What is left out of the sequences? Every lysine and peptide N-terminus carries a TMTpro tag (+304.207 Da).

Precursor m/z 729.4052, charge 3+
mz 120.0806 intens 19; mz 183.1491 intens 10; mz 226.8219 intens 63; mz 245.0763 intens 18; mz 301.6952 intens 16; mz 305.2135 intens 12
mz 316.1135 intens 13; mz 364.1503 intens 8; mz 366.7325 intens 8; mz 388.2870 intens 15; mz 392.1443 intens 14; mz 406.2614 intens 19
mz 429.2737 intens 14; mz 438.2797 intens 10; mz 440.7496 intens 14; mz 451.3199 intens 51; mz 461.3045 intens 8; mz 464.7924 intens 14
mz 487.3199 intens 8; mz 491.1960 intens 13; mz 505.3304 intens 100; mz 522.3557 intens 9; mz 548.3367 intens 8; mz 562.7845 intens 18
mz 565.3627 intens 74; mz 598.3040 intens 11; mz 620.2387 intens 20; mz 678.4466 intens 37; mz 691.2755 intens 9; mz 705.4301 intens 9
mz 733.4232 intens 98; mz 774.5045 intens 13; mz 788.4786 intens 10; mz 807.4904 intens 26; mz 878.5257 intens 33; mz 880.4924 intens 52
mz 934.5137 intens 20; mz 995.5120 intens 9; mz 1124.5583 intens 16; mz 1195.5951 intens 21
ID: TVPMFN[Deamidated]EALAELNK
Match confidence: 0.99
Mass error: -0.6 ppm
Explained intensity: 72%
Cleavages seen: 12 of 13
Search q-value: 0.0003
Order not shown by the fragments: P3-M4
Peak annotations: 120.0806 = imm. F, 245.0763 = int(N[Deamidated]E), 305.2135 = cleaved tag, 316.1135 = int(N[Deamidated]EA), 392.1443 = int(FN[Deamidated]E), 406.2614 = b1, 451.3199 = y1, 487.3199 = b2-18, 491.1960 = int(PMFN[Deamidated]), 505.3304 = b2, 548.3367 = y2-17, 565.3627 = y2, 620.2387 = int(PMFN[Deamidated]E), 678.4466 = y3, 691.2755 = int(PMFN[Deamidated]EA), 705.4301 = a4, 733.4232 = b4, 807.4904 = y4, 878.5257 = y5, 880.4924 = b5, 995.5120 = b6, 1124.5583 = b7, 1195.5951 = b8

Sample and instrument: The digesting enzyme was trypsin. Instrument | Orbitrap Fusion Lumos.